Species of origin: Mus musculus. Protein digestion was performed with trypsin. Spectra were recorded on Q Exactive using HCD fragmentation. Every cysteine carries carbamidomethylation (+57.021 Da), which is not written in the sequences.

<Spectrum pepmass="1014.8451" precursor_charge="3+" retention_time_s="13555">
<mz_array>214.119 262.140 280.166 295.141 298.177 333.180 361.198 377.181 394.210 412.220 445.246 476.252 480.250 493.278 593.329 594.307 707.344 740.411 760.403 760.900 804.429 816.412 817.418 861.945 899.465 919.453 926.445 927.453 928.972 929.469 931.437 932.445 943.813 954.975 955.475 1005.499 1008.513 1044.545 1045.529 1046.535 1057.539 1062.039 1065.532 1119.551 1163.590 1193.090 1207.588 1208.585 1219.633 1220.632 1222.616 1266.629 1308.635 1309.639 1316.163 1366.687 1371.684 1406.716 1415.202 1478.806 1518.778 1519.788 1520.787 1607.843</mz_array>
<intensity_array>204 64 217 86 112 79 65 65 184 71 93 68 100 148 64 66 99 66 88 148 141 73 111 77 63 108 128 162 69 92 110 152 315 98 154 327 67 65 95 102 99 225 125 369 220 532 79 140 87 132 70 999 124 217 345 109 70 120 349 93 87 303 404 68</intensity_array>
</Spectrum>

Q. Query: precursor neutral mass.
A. (m/z − 1.00728) × 3 = 3041.513 Da.

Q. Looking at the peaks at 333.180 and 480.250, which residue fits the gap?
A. Delta = 147.070; match: phenylalanine (F) (residue mass 147.068).

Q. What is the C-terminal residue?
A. Lysine [K].

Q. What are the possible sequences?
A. {"VNPTVFFDITADDEPLGRVSFELFADK": "confident, 99%"}

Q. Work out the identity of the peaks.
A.
b2+: 214.119
y2+: 262.140
internal PTV-H2O: 280.166
internal PTV: 298.177
y3+: 333.180
b4-H2O+: 394.210
b4+: 412.220
internal PTVF: 445.246
y4+: 480.250
b5-H2O+: 493.278
y5+: 593.329
internal PTVFFD: 707.344
y14++: 804.429
y15++: 861.945
y16++: 919.453
y25+++: 943.813
y17++: 954.975
y17++ isotope: 955.475
y18++: 1005.499
y19++: 1062.039
y20++: 1119.551
y21++: 1193.090
y22++: 1266.629
y23++: 1316.163
y24++: 1366.687
y25-NH3++: 1406.716
y25++: 1415.202
y13+: 1478.806
y14+: 1607.843